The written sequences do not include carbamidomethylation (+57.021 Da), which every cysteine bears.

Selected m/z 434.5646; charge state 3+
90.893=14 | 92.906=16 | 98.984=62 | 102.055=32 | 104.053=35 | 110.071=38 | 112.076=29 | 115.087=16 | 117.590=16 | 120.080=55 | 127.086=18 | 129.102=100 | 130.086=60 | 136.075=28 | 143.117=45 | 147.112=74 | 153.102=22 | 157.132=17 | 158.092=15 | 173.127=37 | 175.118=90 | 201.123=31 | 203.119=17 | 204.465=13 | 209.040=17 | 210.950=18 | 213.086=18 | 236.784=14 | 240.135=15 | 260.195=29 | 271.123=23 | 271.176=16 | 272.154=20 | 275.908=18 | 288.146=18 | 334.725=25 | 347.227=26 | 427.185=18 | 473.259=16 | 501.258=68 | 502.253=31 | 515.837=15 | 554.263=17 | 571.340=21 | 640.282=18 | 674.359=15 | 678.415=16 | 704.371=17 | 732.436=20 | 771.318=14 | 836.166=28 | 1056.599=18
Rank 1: MRVNPDELSLK [99%]
Modified residues: none | Formula: C55H96N16O18S | Calculated mass: 1300.6809 Da | Mass error: -6.9 ppm | Intensity explained: 35% | Species: Nitrospira moscoviensis | Measured neutral mass: 1300.672 Da | Order not shown by the fragments: M1-R2, V3-N4, D6-L8
Fragment matches: 102.055 E immonium; 104.053 M immonium; 129.102 y_1-H2O; 130.086 y_1-NH3; 147.112 y_1; 260.195 y_2; 271.123 b_2-NH3; 288.146 b_2; 347.227 y_3; 473.259 a_4; 501.258 b_4; 571.340 y_5-H2O; 704.371 y_6

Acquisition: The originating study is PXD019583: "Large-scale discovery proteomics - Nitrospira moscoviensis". Source species: Nitrospira moscoviensis. Proteins were proteolysed with trypsin. Note that the instrument was Q Exactive.